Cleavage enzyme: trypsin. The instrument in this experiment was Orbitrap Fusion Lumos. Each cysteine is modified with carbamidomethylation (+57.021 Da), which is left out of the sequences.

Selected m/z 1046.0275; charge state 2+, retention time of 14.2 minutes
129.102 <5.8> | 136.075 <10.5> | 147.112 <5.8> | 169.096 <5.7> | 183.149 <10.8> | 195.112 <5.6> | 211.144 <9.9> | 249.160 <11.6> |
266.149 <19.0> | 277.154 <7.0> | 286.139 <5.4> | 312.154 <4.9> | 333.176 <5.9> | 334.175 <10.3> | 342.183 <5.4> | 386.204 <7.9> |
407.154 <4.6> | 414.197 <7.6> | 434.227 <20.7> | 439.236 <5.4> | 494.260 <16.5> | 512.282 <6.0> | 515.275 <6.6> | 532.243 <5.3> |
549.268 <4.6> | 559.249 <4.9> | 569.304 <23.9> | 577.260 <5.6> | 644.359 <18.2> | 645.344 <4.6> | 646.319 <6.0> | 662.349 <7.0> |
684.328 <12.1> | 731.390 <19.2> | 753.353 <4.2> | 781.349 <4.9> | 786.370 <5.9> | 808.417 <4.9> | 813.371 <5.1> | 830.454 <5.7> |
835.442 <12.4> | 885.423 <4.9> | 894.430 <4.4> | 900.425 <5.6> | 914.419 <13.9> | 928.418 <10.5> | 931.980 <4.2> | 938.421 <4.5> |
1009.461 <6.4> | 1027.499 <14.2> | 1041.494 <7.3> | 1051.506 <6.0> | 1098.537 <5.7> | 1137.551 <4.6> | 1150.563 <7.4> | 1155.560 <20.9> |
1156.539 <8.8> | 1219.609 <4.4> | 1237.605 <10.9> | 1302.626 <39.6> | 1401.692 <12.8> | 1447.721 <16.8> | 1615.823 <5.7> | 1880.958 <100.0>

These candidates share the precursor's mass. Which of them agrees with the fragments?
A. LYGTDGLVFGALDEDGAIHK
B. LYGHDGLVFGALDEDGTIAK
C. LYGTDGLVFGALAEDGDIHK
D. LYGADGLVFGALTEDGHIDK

Answer: D
Matched b and y ion counts: 3 for A, 3 for B, 7 for C and 14 for D.

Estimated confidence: 99%
Peak labels:
1302.626,y12
569.304,y5
1155.560,y11
1027.499,y9
914.419,y8
1401.692,y13
684.328,y6
249.160,a2
136.075,imm Y
334.175,b3
277.154,b2
512.282,y4
129.102,y1-H2O
147.112,y1
1098.537,y10
577.260,b6
286.139,int DGL
813.371,y7
559.249,b6-H2O
407.154,int YGAD
549.268,a6
1137.551,y11-H2O